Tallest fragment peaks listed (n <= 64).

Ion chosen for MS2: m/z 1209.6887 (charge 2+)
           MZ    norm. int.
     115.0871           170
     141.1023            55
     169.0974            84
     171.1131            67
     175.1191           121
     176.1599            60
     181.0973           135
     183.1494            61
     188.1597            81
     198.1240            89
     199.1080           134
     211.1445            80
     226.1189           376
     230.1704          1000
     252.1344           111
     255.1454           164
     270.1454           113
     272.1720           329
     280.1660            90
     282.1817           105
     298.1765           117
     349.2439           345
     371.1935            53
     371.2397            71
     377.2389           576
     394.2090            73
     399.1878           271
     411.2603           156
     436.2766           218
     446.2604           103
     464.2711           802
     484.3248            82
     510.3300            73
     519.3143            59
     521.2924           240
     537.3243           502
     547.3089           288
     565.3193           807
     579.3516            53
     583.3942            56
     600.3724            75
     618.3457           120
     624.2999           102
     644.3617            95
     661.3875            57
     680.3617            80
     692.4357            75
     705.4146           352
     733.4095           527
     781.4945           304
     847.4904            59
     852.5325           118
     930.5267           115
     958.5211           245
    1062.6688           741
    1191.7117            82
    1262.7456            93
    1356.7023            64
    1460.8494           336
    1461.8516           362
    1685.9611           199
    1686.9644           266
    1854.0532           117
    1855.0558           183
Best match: [TMT6plex]-FSTPAPQPTAEPLAPTVLVPR 99%
Modifications: a TMT 6/10/11-plex tag on the N-terminus
Precursor mass error: +4.4 ppm
Share of listed intensity explained: 91%
Bond coverage: 15 of 20
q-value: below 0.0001
Protein: Synaptopodin 2-like protein (Synpo2l, Q8BWB1)
Position in protein: 889-909
Assignments: 230.1704 cleaved tag; 565.3193 b3; 464.2711 b2; 1062.6688 y10; 377.2389 b1; 733.4095 b5; 537.3243 a3; 226.1189 int(PQ); 1461.8516 y14 isotope; 705.4146 a5; 349.2439 a1; 1460.8494 y14; 272.1720 y2; 781.4945 y7; 547.3089 b3-H2O; 399.1878 int(PTAE); 1686.9644 y16 isotope; 958.5211 b7; 436.2766 a2; 1685.9611 y16; 1855.0558 y18 isotope; 255.1454 y2-NH3; 411.2603 int(PTVL); 181.0973 int(TP-H2O); 199.1080 int(TP); 175.1191 y1; 852.5325 y8; 298.1765 int(PTV); 1854.0532 y18; 930.5267 a7; 270.1454 int(TPA); 252.1344 int(TPA-H2O); 282.1817 int(PLA); 446.2604 b2-H2O; 624.2999 int(PQPTAE); 644.3617 b4-H2O; 1262.7456 y12; 280.1660 int(PTV-H2O); 198.1240 int(PQ-CO); 169.0974 int(PA); 484.3248 y4; 1191.7117 y11; 211.1445 int(PL); 510.3300 int(PTVLV); 394.2090 int(PAPQ); 371.2397 y3; 171.1131 int(TP-CO); 1356.7023 b11; 183.1494 int(PL-CO); 583.3942 y5; 141.1023 int(PA-CO); 579.3516 int(PLAPTV)

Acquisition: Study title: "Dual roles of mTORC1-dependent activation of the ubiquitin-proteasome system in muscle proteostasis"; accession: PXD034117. Species of origin: Mus musculus. Conditions of this sample: material: skeletal muscle. Proteins were subjected to digestion with trypsin. The experiment used Q Exactive HF as its mass spectrometer.